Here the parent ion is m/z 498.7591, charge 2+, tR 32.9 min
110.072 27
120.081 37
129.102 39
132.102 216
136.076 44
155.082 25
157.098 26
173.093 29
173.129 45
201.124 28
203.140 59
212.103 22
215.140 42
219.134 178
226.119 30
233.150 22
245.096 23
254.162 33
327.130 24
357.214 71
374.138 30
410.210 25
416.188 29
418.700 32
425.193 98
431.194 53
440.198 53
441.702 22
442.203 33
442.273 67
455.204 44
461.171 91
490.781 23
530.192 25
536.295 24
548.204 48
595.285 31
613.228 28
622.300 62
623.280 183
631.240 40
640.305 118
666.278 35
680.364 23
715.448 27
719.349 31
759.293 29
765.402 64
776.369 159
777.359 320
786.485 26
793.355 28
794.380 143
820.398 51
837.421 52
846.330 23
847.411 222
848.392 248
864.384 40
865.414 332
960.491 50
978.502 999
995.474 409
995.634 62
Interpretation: QPREEPGAL (0.98)
Mods: none | Monoisotopic mass: 995.5036 Da | Precursor error: +0.0 ppm | Share of listed intensity explained: 40% | From protein: DENN domain-containing protein 1C (DENND1C, Q8IV53) | Species: Homo sapiens | Observed mass: 995.504 Da | Order not fixed by the main ion series: Q1-P2, R3-E5, P6-G7
Labelled peaks: y1 (132.102), y2 (203.140), y4 (357.214), b2 (226.119), b5 (640.305), b7 (794.380), b8 (865.414), b5-18 (622.300), b5-17 (623.280), b6-18 (719.349), b7-18 (776.369), b7-17 (777.359), b8-18 (847.411), b8-17 (848.392), a8 (837.421)

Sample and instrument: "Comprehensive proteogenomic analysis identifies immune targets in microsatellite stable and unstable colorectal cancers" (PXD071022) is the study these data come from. Organism(s): Homo sapiens. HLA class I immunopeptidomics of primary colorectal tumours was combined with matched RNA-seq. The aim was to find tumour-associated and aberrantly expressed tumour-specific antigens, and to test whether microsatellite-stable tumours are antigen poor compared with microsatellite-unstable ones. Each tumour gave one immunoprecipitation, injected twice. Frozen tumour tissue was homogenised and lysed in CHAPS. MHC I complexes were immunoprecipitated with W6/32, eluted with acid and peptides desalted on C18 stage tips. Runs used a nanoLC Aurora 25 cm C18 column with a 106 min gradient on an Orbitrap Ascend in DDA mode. The sample: material: primary tumor tissue (colon); clinical group: colorectal adenocarcinoma; extract: HLA class I peptides (W6/32 immunoprecipitation). Peptides analyzed as is, no protease digest. Data acquired on Orbitrap Ascend.